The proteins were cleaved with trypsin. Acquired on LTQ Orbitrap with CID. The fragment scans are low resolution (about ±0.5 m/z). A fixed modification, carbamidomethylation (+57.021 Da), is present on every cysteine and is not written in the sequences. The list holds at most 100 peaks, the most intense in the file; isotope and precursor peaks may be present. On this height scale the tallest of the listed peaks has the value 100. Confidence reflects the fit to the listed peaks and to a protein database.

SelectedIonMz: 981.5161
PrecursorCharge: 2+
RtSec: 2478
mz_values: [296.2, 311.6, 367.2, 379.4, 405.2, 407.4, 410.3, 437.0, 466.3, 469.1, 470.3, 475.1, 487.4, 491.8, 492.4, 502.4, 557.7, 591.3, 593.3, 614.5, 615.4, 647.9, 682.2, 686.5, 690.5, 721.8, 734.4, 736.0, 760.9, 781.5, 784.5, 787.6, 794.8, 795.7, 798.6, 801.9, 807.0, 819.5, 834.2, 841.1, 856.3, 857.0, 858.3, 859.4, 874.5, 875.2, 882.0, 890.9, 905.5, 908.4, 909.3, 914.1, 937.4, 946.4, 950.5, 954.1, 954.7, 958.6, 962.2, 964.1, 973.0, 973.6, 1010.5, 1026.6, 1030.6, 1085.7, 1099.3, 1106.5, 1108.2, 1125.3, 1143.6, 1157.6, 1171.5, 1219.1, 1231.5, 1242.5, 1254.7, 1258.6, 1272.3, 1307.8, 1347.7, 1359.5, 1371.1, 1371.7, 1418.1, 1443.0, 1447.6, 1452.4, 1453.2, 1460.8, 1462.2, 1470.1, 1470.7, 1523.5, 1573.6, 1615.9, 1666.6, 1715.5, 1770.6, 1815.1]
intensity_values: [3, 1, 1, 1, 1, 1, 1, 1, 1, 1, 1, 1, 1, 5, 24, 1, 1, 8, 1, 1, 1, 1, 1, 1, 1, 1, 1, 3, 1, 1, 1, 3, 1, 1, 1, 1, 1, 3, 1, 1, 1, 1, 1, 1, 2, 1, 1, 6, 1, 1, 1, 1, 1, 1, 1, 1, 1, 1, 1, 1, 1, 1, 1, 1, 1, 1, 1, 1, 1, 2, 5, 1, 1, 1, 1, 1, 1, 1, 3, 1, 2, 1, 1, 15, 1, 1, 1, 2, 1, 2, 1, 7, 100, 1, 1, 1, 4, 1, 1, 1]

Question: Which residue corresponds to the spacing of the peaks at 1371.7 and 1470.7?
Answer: Gap 99.0: valine (V), residue mass 99.1.

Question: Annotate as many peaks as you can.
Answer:
b14	1470.7
y4	492.4
b13	1371.7
y5	591.3
b17^2	890.9
b11	1143.6
y7	819.5
b14^2	736.0
y2	296.2

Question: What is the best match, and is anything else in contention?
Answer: VM[Oxidation]VGVLKDDGLEVVPVNY (99%)

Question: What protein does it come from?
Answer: Ureidoglycolate lyase (CLNEO_03730, A0A136WIC4, Anaerotignum neopropionicum), residues 12 to 29.

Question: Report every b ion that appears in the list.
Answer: b11, b13, b14 and b17.

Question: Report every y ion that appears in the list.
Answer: y2, y4, y5 and y7.